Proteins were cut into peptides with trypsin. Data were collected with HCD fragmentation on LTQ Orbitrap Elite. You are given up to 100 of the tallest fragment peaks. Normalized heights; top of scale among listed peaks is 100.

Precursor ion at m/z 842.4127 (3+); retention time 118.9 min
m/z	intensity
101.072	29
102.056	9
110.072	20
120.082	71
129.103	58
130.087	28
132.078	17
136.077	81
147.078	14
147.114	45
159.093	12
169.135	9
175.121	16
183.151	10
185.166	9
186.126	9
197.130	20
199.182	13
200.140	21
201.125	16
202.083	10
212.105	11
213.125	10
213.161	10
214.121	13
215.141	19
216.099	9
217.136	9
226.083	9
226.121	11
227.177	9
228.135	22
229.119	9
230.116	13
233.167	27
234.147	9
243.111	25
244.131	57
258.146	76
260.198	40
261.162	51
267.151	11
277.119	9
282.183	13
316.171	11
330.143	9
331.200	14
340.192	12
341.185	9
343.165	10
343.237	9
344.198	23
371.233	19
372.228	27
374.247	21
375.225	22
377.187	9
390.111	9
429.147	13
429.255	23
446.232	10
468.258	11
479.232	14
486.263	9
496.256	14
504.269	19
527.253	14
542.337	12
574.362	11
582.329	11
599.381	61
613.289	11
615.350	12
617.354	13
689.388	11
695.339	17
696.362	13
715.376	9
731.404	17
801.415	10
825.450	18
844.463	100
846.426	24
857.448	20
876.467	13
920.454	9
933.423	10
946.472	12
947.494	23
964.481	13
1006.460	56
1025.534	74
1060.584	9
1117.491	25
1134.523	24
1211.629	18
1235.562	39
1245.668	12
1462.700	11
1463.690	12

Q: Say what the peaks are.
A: 147.114 is y1 +K; 260.198 is y2 +L; 375.225 is y3 +D; 504.269 is y4 +E; 617.354 is y5 +L; 731.404 is y6 +N; 846.426 is y7 +D; 1006.460 is y8 +C(cam); 1134.523 is y9 +Q; 1235.562 is y10 +T; 1462.700 is y12 +NL; 258.146 is b3 +SGL; 371.233 is b4 +L; 801.415 is b8; 964.481 is b9 +Y; 129.103 is y1-H2O; 130.087 is y1-NH3; 486.263 is y4-H2O; 1117.491 is y9-NH3; 946.472 is b9-H2O; 343.237 is a4; 330.143 is SNQ internal; 343.165 is DNL internal; 377.187 is YVN internal; 390.111 is C(cam)DN internal; 101.072 is imm(Q); 102.056 is imm(E); 136.077 is imm(Y)

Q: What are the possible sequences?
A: SGLLTSNQYVNLTQC(cam)DNLEDLK [99%]
Further peaks fit a co-eluting peptide: FLLVSVPAPNSIDPSK (2+, m/z 842.47): 234.147 is y2; 261.162 is b2; 331.200 is y3; 374.247 is b3; 857.448 is y8; 1025.534 is y10; 1211.629 is y12